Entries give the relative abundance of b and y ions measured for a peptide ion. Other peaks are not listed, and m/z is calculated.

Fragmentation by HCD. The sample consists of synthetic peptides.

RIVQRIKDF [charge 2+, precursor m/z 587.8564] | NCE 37
(505.317, 1.00) <b8++>
(447.803, 0.45) <b7++>
(905.520, 0.22) <y7>
(1018.604, 0.19) <y8>
(327.214, 0.17) <b5++>
(166.086, 0.13) <y1>
(369.261, 0.09) <b3>
(409.208, 0.08) <y3>
(766.505, 0.06) <b6>
(270.192, 0.05) <b2>

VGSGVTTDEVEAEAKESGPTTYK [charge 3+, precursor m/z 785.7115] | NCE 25
(978.458, 1.00) <y18++>
(927.934, 0.29) <y17++>
(301.151, 0.19) <b4>
(400.219, 0.19) <b5>
(1128.529, 0.19) <y22++>
(1056.503, 0.16) <y20++>
(877.410, 0.14) <y16++>
(1100.019, 0.13) <y21++>
(157.097, 0.13) <b2>
(1027.992, 0.10) <y19++>
(244.129, 0.10) <b3>
(753.378, 0.06) <y7>
(819.896, 0.06) <y15++>
(755.375, 0.05) <y14++>
(882.420, 0.04) <y8>
(541.280, 0.04) <y10++>
(641.320, 0.04) <y12++>
(501.267, 0.03) <b6>
(1010.515, 0.02) <y9>
(666.346, 0.02) <y6>
(705.841, 0.02) <y13++>
(1081.552, 0.02) <y10>
(310.176, 0.02) <y2>
(147.113, 0.02) <y1>
(1281.632, 0.01) <y12>
(505.761, 0.01) <y9++>
(1210.595, 0.01) <y11>
(609.324, 0.01) <y5>
(602.314, 0.01) <b7>
(411.224, 0.01) <y3>
(717.341, 0.01) <b8>
(846.384, 0.01) <b9>
(605.801, 0.01) <y11++>
(512.271, 0.01) <y4>
(1074.495, 0.01) <b11>
(737.357, 0.01) <b15++>

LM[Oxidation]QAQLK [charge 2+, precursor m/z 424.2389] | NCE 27
(587.351, 1.00) <y5>
(734.387, 0.66) <y6>
(261.127, 0.49) <b2>
(147.113, 0.42) <y1>
(367.697, 0.35) <y6++>
(459.293, 0.32) <y4>
(260.197, 0.29) <y2>
(388.255, 0.12) <y3>
(460.222, 0.11) <b4>
(389.185, 0.11) <b3>
(588.281, 0.09) <b5>
(701.365, 0.05) <b6>

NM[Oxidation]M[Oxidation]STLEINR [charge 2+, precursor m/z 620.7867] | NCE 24
(979.488, 1.00) <y8>
(832.452, 0.82) <y7>
(262.086, 0.81) <b2>
(531.289, 0.66) <y4>
(644.373, 0.55) <y5>
(563.765, 0.53) <y9++>
(402.246, 0.49) <y3>
(289.162, 0.49) <y2>
(745.420, 0.40) <y6>
(409.121, 0.24) <b3>
(496.153, 0.13) <b4>
(839.327, 0.13) <b7>
(175.119, 0.12) <y1>
(952.411, 0.12) <b8>
(710.285, 0.09) <b6>
(597.201, 0.09) <b5>
(490.247, 0.06) <y8++>
(1066.454, 0.02) <b9>

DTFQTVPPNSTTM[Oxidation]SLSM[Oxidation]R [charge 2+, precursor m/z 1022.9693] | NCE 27
(1353.614, 1.00) <y12>
(1289.601, 0.58) <b12>
(677.310, 0.53) <y12++>
(593.257, 0.10) <b5>
(692.325, 0.06) <b6>
(492.209, 0.05) <b4>
(1256.561, 0.04) <y11>
(1452.682, 0.04) <y13>
(409.186, 0.03) <y3>
(364.150, 0.03) <b3>
(857.386, 0.02) <y7>
(217.082, 0.02) <b2>
(726.845, 0.01) <y13++>
(628.784, 0.01) <y11++>
(1553.730, 0.01) <y14>
(175.119, 0.01) <y1>
(958.433, 0.01) <y8>
(1045.465, 0.01) <y9>
(322.154, 0.01) <y2>